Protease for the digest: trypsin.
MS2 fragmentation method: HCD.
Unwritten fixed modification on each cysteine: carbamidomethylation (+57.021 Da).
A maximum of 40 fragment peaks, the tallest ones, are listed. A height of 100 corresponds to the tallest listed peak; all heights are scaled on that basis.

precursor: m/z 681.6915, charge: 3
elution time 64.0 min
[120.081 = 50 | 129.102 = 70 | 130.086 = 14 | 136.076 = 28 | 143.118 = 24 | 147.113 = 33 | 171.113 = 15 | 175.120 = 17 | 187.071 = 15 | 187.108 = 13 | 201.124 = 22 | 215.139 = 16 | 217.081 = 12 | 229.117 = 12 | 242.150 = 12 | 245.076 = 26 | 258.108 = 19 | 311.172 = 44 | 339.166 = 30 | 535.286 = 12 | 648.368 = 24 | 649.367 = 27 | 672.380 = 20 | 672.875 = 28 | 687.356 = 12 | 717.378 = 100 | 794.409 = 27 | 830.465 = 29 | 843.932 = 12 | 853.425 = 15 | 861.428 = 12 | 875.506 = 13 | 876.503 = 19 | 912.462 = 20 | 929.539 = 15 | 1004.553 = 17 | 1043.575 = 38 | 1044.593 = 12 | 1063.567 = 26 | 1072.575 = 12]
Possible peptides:
1. EGAVVVDCGINVIPDETKK [90%]
Molecular formula: C87H147N23O31S
Monoisotopic mass: 2042.0354 Da
Mass error: +8.4 ppm
Cleavages seen: 10 of 18
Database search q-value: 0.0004
Precursor neutral mass: 2042.053 Da
Matched peaks: 147.113 y1, 717.378 y6, 830.465 y7, 929.539 y8, 1043.575 y9, 687.356 y12(2+), 794.409 y14(2+), 843.932 y15(2+), 187.071 b2, 258.108 b3, 129.102 y1-H2O, 130.086 y1-NH3, 339.166 b4-H2O